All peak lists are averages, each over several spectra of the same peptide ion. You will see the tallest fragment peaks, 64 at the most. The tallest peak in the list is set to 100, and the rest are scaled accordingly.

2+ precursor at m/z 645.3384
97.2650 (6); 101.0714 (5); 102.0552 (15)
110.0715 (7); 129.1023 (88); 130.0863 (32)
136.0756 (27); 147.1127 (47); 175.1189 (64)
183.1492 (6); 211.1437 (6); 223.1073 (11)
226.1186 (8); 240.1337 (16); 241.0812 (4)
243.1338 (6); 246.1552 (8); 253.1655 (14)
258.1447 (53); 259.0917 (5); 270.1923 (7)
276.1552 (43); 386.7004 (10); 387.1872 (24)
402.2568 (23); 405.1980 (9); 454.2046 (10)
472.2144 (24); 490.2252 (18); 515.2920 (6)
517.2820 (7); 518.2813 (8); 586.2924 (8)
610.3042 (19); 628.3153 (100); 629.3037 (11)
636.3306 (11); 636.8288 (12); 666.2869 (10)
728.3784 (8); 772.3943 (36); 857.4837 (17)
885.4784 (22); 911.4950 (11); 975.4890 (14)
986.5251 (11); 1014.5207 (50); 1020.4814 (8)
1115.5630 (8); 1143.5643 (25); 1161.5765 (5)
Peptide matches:
#1 LRSSAEQLEEK | 0.99
Chemical formula: C53H92N16O21
Matched intensity: 57%
Bond coverage: 6 of 10
Protein's organism: Escherichia coli
Order taken from the database: L1-R2, S3-A5, E6-Q7
Peak assignments: y1 at 147.1127 | y2 at 276.1552 | y3 at 405.1980 | y4 at 518.2813 | y9 at 1020.4814 | b2 at 270.1923 | b5 at 515.2920 | b7 at 772.3943 | b7^2+ at 386.7004 | b8 at 885.4784 | b9 at 1014.5207 | b10 at 1143.5643 | y1-18 at 129.1023 | y1-17 at 130.0863 | y2-18 at 258.1447 | y3-18 at 387.1872 | b2-17 at 253.1655 | a8 at 857.4837 | a9 at 986.5251 | a10 at 1115.5630 | prec-18^2+ at 636.3306 | prec-17^2+ at 636.8288 | int EE-18 at 241.0812 | int LE at 243.1338 | int EE at 259.0917 | Imm-Q at 101.0714 | Imm-E at 102.0552

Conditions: The sample was sourced from Escherichia coli. Dissociation method: HCD.